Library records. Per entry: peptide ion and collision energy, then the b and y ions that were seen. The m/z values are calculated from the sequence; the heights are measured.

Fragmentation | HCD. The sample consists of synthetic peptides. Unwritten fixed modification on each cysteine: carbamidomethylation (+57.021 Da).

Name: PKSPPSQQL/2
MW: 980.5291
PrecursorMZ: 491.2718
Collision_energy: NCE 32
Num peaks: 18
132.102 32 y1
226.155 100 b2
254.150 8 b5(2+)
260.160 40 y2
297.666 7 b6(2+)
313.187 43 b3
361.695 46 b7(2+)
388.219 5 y3
425.725 39 b8(2+)
475.251 2 y4
507.293 14 b5
572.304 32 y5
594.325 25 b6
669.357 68 y6
722.383 64 b7
756.389 25 y7
850.442 24 b8
884.484 14 y8

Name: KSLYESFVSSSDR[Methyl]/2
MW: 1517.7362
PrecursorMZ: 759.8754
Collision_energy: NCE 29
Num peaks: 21
189.135 47 y1
216.134 22 b2
329.218 21 b3
391.194 8 y3
406.201 3 y7(2+)
478.226 14 y4
492.282 19 b4
565.258 58 y5
621.324 22 b5
664.326 50 y6
708.356 12 b6
811.394 46 y7
855.425 15 b7
898.427 100 y8
954.493 16 b8
1027.469 85 y9
1041.525 3 b9
1190.532 79 y10
1303.616 33 y11
1330.616 15 b12
1390.649 65 y12

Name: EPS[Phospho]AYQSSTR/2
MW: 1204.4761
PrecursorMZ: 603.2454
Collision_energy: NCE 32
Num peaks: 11
175.119 8 y1
227.103 1 b2
276.167 8 y2
363.199 19 y3
371.180 3 y6(2+)
450.231 71 y4
538.724 5 y9(2+)
578.289 100 y5
741.353 68 y6
812.390 11 y7
979.388 4 y8

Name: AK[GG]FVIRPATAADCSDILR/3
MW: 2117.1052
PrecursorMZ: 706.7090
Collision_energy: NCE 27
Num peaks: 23
175.119 2 y1
314.182 9 b2
401.287 3 y3
415.256 2 b6(2+)
461.251 4 b3
499.301 1 b8(2+)
516.314 2 y4
549.825 1 b9(2+)
560.319 2 b4
585.343 2 b10(2+)
603.346 3 y5
620.862 2 b11(2+)
673.403 1 b5
723.362 8 y13(2+)
763.377 6 y6
779.904 13 y14(2+)
829.438 25 y15(2+)
878.404 6 y7
902.972 100 y16(2+)
949.441 5 y8
1020.478 2 y9
1121.526 2 y10
1289.615 3 y12

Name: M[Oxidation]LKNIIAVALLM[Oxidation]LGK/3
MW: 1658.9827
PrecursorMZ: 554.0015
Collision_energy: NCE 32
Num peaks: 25
147.113 12 y1
204.134 11 y2
261.127 7 b2
308.678 4 b5(2+)
317.218 16 y3
345.715 7 y6(2+)
365.220 13 b6(2+)
381.233 4 y7(2+)
389.222 3 b3
400.739 34 b7(2+)
430.767 4 y8(2+)
450.273 18 b8(2+)
464.254 25 y4
485.791 15 b9(2+)
503.265 8 b4
577.338 55 y5
616.349 100 b5
690.422 58 y6
729.433 25 b6
761.459 82 y7
800.470 75 b7
860.527 23 y8
899.538 10 b8
931.565 42 y9
970.575 10 b9

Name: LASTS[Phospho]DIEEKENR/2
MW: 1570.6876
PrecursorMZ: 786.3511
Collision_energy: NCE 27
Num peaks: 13
175.119 11 y1
185.128 26 b2
272.160 14 b3
289.162 38 y2
418.204 24 y3
546.299 32 y4
675.342 34 y5
694.290 100 y11(2+)
729.809 14 y12(2+)
804.385 55 y6
917.469 32 y7
1032.496 27 y8
1199.494 13 y9

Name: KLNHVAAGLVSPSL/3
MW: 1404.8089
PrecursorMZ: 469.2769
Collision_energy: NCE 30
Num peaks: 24
110.071 2 immonium H
132.102 52 y1
219.134 28 y2
247.148 2 b4(2+)
296.682 6 b5(2+)
316.187 81 y3
332.200 9 b6(2+)
367.719 6 b7(2+)
396.230 26 b8(2+)
403.219 11 y4
452.772 100 b9(2+)
493.288 17 b4
502.306 54 b10(2+)
545.822 58 b11(2+)
592.357 8 b5
594.348 7 b12(2+)
615.371 2 y6
637.864 5 b13(2+)
663.394 5 b6
734.431 5 b7
791.452 16 b8
904.536 35 b9
1003.605 13 b10
1090.637 6 b11

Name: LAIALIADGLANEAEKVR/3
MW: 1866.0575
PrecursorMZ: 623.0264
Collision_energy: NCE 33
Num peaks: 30
175.119 11 y1
185.128 90 b2
274.187 6 y2
298.213 73 b3
369.250 50 b4
402.282 10 y3
423.227 4 y7(2+)
458.746 10 y8(2+)
482.334 16 b5
515.288 4 y9(2+)
531.325 7 y4
543.799 39 y10(2+)
595.418 2 b6
601.312 34 y11(2+)
602.362 19 y5
636.831 100 y12(2+)
693.373 86 y13(2+)
731.405 14 y6
749.915 59 y14(2+)
785.433 70 y15(2+)
838.503 1 b9
841.975 29 y16(2+)
845.448 39 y7
877.494 13 y17(2+)
916.485 64 y8
1029.569 10 y9
1086.590 32 y10
1201.617 34 y11
1272.654 47 y12
1385.738 8 y13

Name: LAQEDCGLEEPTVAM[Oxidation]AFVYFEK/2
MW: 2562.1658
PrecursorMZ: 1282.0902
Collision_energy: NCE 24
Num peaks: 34
147.113 1 y1
276.155 7 y2
313.187 7 b3
423.224 24 y3
442.230 7 b4
557.257 13 b5
586.287 50 y4
685.356 19 y5
717.287 10 b6
774.309 13 b7
832.424 13 y6
887.393 30 b8
903.461 13 y7
1016.435 33 b9
1050.496 11 y8
1121.534 39 y9
1126.000 3 y19(2+)
1145.478 56 b10
1190.030 10 y20(2+)
1220.602 9 y10
1242.531 1 b11
1321.650 3 y11
1343.578 3 b12
1418.702 100 y12
1442.647 13 b13
1513.684 4 b14
1547.745 36 y13
1660.719 3 b15
1676.788 27 y14
1731.756 3 b16
1789.872 4 y15
1846.893 11 y16
1878.825 3 b17
1977.893 6 b18

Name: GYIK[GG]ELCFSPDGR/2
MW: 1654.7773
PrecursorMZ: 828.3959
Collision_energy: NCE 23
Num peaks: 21
175.119 5 y1
221.092 10 b2
232.140 35 y2
334.176 10 b3
444.220 90 y4
531.252 71 y5
576.314 47 b4
661.812 98 y10(2+)
678.321 46 y6
705.357 32 b5
718.354 93 y11(2+)
799.885 22 y12(2+)
818.441 54 b6
838.351 92 y7
951.435 67 y8
978.471 27 b7
1080.478 100 y9
1125.540 54 b8
1212.572 56 b9
1322.616 37 y10
1424.651 20 b11

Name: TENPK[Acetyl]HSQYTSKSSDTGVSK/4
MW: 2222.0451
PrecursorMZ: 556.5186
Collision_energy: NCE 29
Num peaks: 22
147.113 7 y1
231.098 41 b2
234.145 9 y2
333.213 1 y3
345.140 5 b3
390.235 1 y4
491.282 10 y5
498.254 2 y10(2+)
537.925 8 y15(3+)
548.778 7 y11(2+)
594.627 10 y16(3+)
606.309 2 y6
626.978 100 y17(3+)
630.309 8 y12(2+)
664.992 95 y18(3+)
693.341 6 y7
708.006 5 y19(3+)
737.855 11 y14(2+)
780.373 18 y8
806.384 21 y15(2+)
891.437 6 y16(2+)
995.500 2 y10

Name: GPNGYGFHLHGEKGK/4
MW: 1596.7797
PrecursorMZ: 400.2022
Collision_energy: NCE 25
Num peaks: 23
147.113 3 y1
155.081 16 b2
204.134 7 y2
259.650 4 y5(2+)
269.124 2 b3
302.503 6 y8(3+)
328.180 2 y6(2+)
332.229 4 y3
370.533 8 y10(3+)
384.722 6 y7(2+)
424.888 9 y11(3+)
443.895 17 y12(3+)
453.251 23 y8(2+)
481.909 13 y13(3+)
514.260 4 y14(3+)
518.293 13 y5
526.785 11 y9(2+)
555.296 100 y10(2+)
636.828 21 y11(2+)
655.352 10 y6
665.339 27 y12(2+)
722.360 1 y13(2+)
768.436 2 y7